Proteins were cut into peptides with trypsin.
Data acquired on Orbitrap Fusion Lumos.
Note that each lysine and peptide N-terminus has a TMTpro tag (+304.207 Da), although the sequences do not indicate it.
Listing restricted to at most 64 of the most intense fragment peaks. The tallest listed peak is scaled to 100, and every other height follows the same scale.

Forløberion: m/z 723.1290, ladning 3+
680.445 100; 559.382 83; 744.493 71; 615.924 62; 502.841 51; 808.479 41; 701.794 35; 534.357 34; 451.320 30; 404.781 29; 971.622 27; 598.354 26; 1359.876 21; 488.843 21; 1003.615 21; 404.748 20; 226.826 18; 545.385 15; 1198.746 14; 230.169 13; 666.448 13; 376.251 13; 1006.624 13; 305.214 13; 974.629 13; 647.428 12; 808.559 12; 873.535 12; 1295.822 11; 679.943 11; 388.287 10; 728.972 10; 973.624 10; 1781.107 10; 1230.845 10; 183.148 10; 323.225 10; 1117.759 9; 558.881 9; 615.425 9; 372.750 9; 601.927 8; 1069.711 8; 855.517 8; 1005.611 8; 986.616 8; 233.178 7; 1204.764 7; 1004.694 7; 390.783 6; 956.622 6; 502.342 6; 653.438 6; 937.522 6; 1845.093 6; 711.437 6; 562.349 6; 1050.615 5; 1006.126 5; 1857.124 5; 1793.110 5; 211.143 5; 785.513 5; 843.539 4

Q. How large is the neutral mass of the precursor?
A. Mass (neutral) 2166.365 Da, computed as (m/z − 1.00728) × 3.

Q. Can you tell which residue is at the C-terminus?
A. The residue is lysine (K).

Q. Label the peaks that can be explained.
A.
451.320: y1 +K
598.354: y2 +M(ox)
711.437: y3 +I
404.748: y4^2 +P
1050.615: y6 +LE
376.251: b1 +A
808.559: b2 +K
404.781: b2^2
502.841: b4^2 +PV
1117.759: b5 +L
559.382: b5^2
1230.845: b6 +L
615.924: b6^2
1359.876: b7 +E
680.445: b7^2
728.972: b8^2 +P
785.513: b9^2 +I
534.357: y2-CH4SO
744.493: y4-CH4SO
372.750: y4-CH4SO^2
873.535: y5-CH4SO
986.616: y6-CH4SO
1295.822: y9-CH4SO
701.794: precursor-CH4SO^3
183.148: internal PI-CO
211.143: internal PI
305.214: tag ion

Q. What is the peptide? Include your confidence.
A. AKPVLLEPIM(ox)K
Probability: 99%

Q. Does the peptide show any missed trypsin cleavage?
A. No site was missed.

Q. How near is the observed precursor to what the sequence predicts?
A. Compared with the calculated m/z (723.1283), the error amounts to +0.9 ppm.